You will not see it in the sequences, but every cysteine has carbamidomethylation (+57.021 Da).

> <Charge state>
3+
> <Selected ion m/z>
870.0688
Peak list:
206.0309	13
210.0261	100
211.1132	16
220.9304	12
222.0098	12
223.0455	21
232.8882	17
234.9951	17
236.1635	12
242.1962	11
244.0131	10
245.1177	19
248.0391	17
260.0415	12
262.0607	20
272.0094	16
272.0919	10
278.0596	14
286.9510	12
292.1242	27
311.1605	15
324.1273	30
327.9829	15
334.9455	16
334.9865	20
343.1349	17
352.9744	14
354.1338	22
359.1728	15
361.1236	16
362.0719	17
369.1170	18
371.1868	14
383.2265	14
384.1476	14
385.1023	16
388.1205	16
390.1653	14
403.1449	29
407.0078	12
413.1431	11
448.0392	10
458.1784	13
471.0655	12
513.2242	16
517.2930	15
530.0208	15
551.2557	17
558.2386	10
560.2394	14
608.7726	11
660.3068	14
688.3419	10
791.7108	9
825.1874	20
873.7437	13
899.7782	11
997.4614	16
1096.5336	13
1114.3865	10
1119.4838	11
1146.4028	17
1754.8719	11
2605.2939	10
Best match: DSEAWLSGFLNEYVTENYDISR
Posterior probability: 0.60
Alternative assignments: other (confidence 0.40)
Observed mass: 2607.185 Da
Annotated peaks: 403.1449 b4, 997.4614 y8, 1096.5336 y9

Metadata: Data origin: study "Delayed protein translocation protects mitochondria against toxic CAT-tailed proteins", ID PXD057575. Taxonomy: Saccharomyces cerevisiae. The sample: material: cells; treatment: GFP-Trap pull-down of NS-mtGFP; medium: SLac-Ura with 0.5% galactose; time: 20 h growth; extract: on-bead tryptic digest. Protein cleavage by trypsin. Mass spectrometer: impact II. Where isotope peaks gave a fragment's charge, it was converted to its singly charged m/z.